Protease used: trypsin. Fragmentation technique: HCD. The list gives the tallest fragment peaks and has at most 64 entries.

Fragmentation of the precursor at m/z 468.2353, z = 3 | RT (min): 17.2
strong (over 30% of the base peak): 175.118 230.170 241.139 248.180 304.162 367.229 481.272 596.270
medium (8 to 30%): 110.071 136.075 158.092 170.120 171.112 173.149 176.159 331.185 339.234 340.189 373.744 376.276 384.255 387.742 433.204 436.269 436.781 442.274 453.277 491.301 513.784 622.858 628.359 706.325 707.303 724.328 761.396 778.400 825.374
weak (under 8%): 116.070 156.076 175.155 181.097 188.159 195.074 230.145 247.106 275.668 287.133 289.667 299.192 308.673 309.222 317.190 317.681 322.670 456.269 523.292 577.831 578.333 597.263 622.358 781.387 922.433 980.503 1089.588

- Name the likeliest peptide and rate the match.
  [TMT6plex]-HNPTQYEER (0.99)

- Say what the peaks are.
  y1 = 175.118 | y2 = 304.162 | y3 = 433.204 | y4 = 596.270 | y5 = 724.328 | y6 = 825.374 | y7 = 922.433 | b1 = 367.229 | b2 = 481.272 | b2^2 = 241.139 | b3^2 = 289.667 | b4^2 = 340.189 | y1-NH3 = 158.092 | y2-NH3 = 287.133 | y5-NH3 = 707.303 | b4-H2O^2 = 331.185 | a1 = 339.234 | a2 = 453.277 | Imm-H = 110.071 | Imm-Y = 136.075 | whole tag = 230.170